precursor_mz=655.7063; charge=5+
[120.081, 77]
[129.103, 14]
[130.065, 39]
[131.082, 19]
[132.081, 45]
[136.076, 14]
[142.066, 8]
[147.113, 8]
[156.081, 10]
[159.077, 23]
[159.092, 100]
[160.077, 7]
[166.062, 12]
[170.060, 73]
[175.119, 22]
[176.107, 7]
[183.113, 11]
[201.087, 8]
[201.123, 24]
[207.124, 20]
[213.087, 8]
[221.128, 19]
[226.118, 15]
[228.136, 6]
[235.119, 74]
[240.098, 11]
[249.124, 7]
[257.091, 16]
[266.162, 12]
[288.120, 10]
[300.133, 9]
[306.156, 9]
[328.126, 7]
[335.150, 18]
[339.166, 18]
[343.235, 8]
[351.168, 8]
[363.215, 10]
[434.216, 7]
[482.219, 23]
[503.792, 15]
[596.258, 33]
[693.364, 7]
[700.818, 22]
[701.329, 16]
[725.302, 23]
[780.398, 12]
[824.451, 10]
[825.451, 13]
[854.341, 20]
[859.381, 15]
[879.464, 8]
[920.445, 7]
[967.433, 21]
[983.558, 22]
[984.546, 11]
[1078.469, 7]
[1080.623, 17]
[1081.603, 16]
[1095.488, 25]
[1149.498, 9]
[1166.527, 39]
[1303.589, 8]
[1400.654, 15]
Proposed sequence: WSAETPHKPQFTFTSEPHAQLEENFC(+57.02)R
ID confidence: 0.90
Could also be: none
Calculated mass: 3273.4938 Da | Bonds covered: 12 of 26 | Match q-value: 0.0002 | Species: Homo sapiens | Neutral mass: 3273.495 Da
Explained peaks: {"159.09": "imm(W)", "120.08": "imm(F)", "1166.53": "y(9)", "596.26": "y(4)", "1095.49": "y(8)", "725.30": "y(5)", "482.22": "y(3)", "700.82": "y(11)²⁺", "175.12": "y(1)", "967.43": "y(7)", "854.34": "y(6)", "335.15": "y(2)", "859.38": "y(14)²⁺", "1400.65": "y(11)", "288.12": "internal SAE", "363.22": "internal PHK", "1149.50": "y(9)-NH3", "306.16": "internal PHA", "1303.59": "y(10)", "434.22": "internal PHAQ", "1078.47": "y(8)-NH3"}

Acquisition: The specimen is from Homo sapiens. Sample details: material: serum; clinical group: HLA-conferred type 1 diabetes risk; time: time of delivery. Enzyme: trypsin. Instrument: Q Exactive HF (fragmentation by HCD).